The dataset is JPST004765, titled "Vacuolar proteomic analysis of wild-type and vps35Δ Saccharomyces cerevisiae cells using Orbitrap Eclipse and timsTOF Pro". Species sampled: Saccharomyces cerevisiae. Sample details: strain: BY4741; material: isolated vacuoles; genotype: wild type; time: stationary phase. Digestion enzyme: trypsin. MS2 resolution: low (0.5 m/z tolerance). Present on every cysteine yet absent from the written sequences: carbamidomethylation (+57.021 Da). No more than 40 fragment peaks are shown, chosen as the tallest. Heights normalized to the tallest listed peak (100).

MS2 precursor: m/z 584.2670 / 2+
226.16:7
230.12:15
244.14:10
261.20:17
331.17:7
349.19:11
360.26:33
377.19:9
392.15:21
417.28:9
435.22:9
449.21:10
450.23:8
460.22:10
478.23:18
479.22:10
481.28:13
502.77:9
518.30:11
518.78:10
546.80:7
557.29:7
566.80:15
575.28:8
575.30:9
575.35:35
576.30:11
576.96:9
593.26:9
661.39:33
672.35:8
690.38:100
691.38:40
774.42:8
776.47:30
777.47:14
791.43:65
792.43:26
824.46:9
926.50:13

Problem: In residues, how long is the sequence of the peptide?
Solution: Residues: 13.

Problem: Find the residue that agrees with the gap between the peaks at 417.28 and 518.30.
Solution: The gap equals 101.02 and corresponds to threonine (T), which has a residue mass of 101.05.

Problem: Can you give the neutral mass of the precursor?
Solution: That works out to 1166.519 Da: (m/z − 1.00728) × 2.

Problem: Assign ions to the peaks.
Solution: 261.20 y3+, 360.26 y4+, 417.28 y5+, 518.30 y6+, 690.38 y8+, 791.43 y9+, 230.12 b3+, 377.19 b4+, 478.23 b5+, 593.26 b6+, 244.14 y3-NH3+, 557.29 y7-H2O+, 672.35 y8-H2O+, 774.42 y9-NH3+, 546.80 y12-H2O++, 460.22 b5-H2O+, 349.19 a4+, 691.38 y8+ iso1, 792.43 y9+ iso1

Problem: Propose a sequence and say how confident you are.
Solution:
1. GGDFTDGTGVGGK: 0.99